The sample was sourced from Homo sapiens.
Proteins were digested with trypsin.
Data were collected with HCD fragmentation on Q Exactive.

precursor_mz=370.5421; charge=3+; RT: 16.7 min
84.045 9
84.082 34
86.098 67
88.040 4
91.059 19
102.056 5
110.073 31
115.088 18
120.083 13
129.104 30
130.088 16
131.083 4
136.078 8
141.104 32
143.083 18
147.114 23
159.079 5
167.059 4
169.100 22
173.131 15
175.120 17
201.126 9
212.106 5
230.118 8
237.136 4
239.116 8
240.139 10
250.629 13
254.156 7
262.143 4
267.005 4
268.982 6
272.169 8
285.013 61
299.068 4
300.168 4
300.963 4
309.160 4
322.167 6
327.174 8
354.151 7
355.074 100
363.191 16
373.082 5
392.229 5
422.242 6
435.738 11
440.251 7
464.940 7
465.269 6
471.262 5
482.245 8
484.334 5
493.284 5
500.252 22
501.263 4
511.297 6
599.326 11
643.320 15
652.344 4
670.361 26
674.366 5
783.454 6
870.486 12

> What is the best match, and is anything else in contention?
{"PAASLAVHTDK": 0.99}

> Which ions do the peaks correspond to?
84.082 = imm(K-17), 86.098 = imm(L/I), 88.040 = imm(D), 110.073 = imm(H), 115.088 = internal-AA-28, 129.104 = y(1)-18, 130.088 = y(1)-17, 131.083 = internal-AS-28, 141.104 = a(2), 143.083 = internal-AA, 147.114 = y(1), 159.079 = internal-AS, 169.100 = b(2), 173.131 = internal-SL-28, 201.126 = internal-SL, 212.106 = internal-AAS-18, 230.118 = internal-AAS, 237.136 = internal-VH, 239.116 = internal-HT, 240.139 = b(3), 250.629 = y(4)^2+, 262.143 = y(2), 300.168 = y(5)^2+, 309.160 = b(4)-18, 327.174 = b(4), 363.191 = y(3), 392.229 = y(7)^2+, 422.242 = b(5)-18, 435.738 = y(8)^2+, 440.251 = b(5), 471.262 = y(9)^2+, 482.245 = b(10)^2+, 493.284 = b(6)-18, 500.252 = y(4), 511.297 = b(6), 599.326 = y(5), 652.344 = y(6)-18, 670.361 = y(6), 783.454 = y(7), 870.486 = y(8)

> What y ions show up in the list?
y1, y2, y3, y4, y5, y6, y7, y8 and y9.

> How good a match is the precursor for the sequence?
The calculated m/z comes out at 370.5365, for an error of +15.1 ppm.